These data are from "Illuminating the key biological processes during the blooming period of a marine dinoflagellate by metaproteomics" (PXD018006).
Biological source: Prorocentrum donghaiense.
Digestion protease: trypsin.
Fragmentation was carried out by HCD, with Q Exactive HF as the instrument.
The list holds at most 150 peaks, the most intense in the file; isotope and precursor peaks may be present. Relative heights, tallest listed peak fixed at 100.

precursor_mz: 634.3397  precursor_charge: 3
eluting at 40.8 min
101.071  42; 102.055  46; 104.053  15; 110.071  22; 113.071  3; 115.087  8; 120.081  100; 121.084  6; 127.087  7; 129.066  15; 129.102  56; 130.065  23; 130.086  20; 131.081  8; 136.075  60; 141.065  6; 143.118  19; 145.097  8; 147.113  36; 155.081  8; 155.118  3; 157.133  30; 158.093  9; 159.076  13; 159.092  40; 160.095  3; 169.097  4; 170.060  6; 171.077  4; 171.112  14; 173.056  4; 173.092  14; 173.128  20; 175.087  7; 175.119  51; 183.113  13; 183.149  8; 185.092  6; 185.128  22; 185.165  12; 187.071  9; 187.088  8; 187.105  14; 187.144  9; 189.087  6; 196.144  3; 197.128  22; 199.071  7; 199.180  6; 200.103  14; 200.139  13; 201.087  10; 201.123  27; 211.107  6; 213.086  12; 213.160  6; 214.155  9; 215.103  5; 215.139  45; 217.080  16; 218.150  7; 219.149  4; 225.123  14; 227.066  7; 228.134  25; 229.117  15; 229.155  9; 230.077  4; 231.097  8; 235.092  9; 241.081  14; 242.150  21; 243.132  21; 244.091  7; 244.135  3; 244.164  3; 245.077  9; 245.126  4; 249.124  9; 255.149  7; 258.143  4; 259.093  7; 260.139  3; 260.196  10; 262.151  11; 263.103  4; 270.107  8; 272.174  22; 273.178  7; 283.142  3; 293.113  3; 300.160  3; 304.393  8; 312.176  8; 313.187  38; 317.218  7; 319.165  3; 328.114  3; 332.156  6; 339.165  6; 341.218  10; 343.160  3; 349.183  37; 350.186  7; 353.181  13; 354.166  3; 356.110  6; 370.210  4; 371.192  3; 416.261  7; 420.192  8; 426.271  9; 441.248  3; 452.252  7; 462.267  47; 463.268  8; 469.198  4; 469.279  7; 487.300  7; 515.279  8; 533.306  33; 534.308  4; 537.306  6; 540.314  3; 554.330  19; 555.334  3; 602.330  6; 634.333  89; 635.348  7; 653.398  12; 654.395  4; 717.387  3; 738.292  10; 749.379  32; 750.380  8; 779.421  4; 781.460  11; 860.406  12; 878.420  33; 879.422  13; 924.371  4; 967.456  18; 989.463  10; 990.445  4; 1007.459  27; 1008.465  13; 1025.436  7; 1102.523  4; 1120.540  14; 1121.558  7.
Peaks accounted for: imm Q 101.071, imm E 102.055, a2 157.133, y1-NH3 158.093, y1 175.119, b2 185.128, y2-NH3 245.126, y2 262.151, b3 313.187, y3-NH3 332.156, internal LQV 341.218, y3 349.183, y3 iso1 350.186, internal QIE-H2O 353.181, internal QLQ 370.210, internal QIE 371.192, b4 426.271, internal AQLQ 441.248, y4 462.267, y4 iso1 463.268, internal QLQV 469.279, y5 533.306, y5 iso1 534.308, b5-NH3 537.306, b5 554.330, b5 iso1 555.334, p³⁺ 634.333, b6 653.398, b6 iso1 654.395, y7 749.379, y7 iso1 750.380, b7 781.460, y8-H2O 860.406, y8 878.420, y8 iso1 879.422, y9-NH3 990.445, y9 1007.459, y9 iso1 1008.465, y10 1120.540
Rank 1: IAQLQVQIEEDTAISSR, probability 0.99
Modified residues: none; Calculated mass: 1899.9902 Da; Matched intensity: 37%; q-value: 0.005; Precursor neutral mass: 1899.997 Da; Order taken from the database: I1-A2, D11-T12